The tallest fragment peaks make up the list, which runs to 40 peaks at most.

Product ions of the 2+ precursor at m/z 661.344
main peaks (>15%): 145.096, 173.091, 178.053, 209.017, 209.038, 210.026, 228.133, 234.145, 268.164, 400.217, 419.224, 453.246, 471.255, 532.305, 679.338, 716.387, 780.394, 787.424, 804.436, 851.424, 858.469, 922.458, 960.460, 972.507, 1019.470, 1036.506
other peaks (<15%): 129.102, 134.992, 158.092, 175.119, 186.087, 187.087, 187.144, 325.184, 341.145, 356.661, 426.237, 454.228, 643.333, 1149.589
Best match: ATLNAATM(ox)LGQSK (almost certain)
Modified residues: oxidation on M8
Chemical formula: C54H96N16O20S
Bond coverage: 9 of 12
From protein: L-glutamate gamma-semialdehyde dehydrogenase (RAM_13525, A0A9R0NV43)
Protein positions: 121-133
Precursor neutral mass: 1320.673 Da
Order taken from the database: A1-T2, G10-Q11, S12-K13
Ions assigned: y2 +SK at 234.145, y4 +GQ at 419.224, y5 +L at 532.305, y6 +M(ox) at 679.338, y7 +T at 780.394, y8 +A at 851.424, y9 +A at 922.458, y10 +N at 1036.506, y11 +L at 1149.589, b2 +AT at 173.091, b4 +LN at 400.217, b5 +A at 471.255, b7 +AT at 643.333, y1-H2O at 129.102, y7-CH4SO at 716.387, y8-CH4SO at 787.424, y9-CH4SO at 858.469, y10-CH4SO at 972.507, y10-NH3 at 1019.470, b3-H2O at 268.164, b5-H2O at 453.246, b5-NH3 at 454.228, a2 at 145.096, int(NA-CO) at 158.092, int(NA) at 186.087, int(LN) at 228.133

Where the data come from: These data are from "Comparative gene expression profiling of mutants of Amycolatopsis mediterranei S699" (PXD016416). Organism of origin: Amycolatopsis mediterranei S699. The sample: material: cells. Proteolysis was carried out with trypsin. Data acquired on Q Exactive.